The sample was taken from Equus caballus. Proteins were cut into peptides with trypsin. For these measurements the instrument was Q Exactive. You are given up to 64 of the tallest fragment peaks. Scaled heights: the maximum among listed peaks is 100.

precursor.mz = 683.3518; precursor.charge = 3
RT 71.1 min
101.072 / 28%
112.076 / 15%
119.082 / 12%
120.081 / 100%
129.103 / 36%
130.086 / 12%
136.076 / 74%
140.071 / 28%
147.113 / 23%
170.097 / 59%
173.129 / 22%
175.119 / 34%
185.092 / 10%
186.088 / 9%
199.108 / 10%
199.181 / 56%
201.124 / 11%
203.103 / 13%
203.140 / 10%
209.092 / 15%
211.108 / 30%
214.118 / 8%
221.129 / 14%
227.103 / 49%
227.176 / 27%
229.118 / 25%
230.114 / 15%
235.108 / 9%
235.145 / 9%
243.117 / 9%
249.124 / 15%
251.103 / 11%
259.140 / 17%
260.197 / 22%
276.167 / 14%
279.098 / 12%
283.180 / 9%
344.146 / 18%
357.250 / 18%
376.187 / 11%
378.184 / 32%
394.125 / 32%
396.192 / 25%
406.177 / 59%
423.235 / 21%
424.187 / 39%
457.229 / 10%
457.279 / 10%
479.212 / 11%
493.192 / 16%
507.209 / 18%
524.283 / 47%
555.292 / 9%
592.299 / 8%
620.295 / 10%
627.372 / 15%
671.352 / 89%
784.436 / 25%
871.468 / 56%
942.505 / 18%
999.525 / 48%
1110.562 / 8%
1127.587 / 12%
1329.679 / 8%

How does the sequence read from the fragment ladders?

The precursor at m/z 683.3518, charge 3+, has a neutral mass of 2047.034 Da.

Start at 19.018 (water plus a proton) and follow the y series from the C-terminus:
y1 175.119: +156.101 = R
y2 276.167: +101.048 = T
y3 423.235: +147.068 = F
y4 524.283: +101.048 = T
y5 671.352: +147.069 = F
y6 784.436: +113.084 = L/I
y7 871.468: +87.032 = S
y8 942.505: +71.037 = A
y9 999.525: +57.020 = G
y10 1127.587: +128.062 = Q
y12 1329.679: +202.092 = a gap (could be A + M, or T + T, in either order)
The gap from the last y ion to the whole peptide (MH+) is 718.36, which corresponds to a gap of unknown composition

b ions in order from the N-terminus, measured from a proton (1.007):
b2 227.176: +226.169 = possibly L/I + L/I
b4 457.229: +230.053 = possibly D + D
b5 620.295: +163.066 = Y

From b 620.295, y 1329.679 and the neutral mass: 99.07 = V

Reading, N- to C-terminus: [226.169 Da][230.053 Da]YV[202.092 Da]QGASLFTFTR (unresolved stretches are given as masses). Any L could be I.

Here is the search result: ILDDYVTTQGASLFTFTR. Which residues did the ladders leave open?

226.169 Da is IL, whose residues add up to 226.168.
230.053 Da is DD, whose residues add up to 230.054.
202.092 Da is TT, whose residues add up to 202.095.
Whole peptide: calculated 2047.026 Da, measured 2047.034.

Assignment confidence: almost certain
Assigned peaks: y1 at 175.119, y2 at 276.167, y3 at 423.235, y4 at 524.283, y5 at 671.352, y6 at 784.436, y7 at 871.468, y8 at 942.505, y9 at 999.525, y10 at 1127.587, y12 at 1329.679, b2 at 227.176, b4 at 457.229, b5 at 620.295, y2-NH3 at 259.140, y10-NH3 at 1110.562, y10-H2O++ at 555.292, a2 at 199.181, a5 at 592.299, int. VT-CO at 173.129, int. TT-H2O at 185.092, int. QG at 186.088, int. VT at 201.124, int. TT at 203.103, int. FT-CO at 221.129, int. LD at 229.118, int. TQ at 230.114, int. FT at 249.124, int. DY-CO at 251.103, int. DY at 279.098, int. LDD at 344.146, int. FTF-H2O at 378.184, int. DDY at 394.125, int. FTF at 396.192, int. DYVT at 479.212, int. DDYV at 493.192, int. LDDY at 507.209, immonium Q at 101.072, immonium F at 120.081, immonium Y at 136.076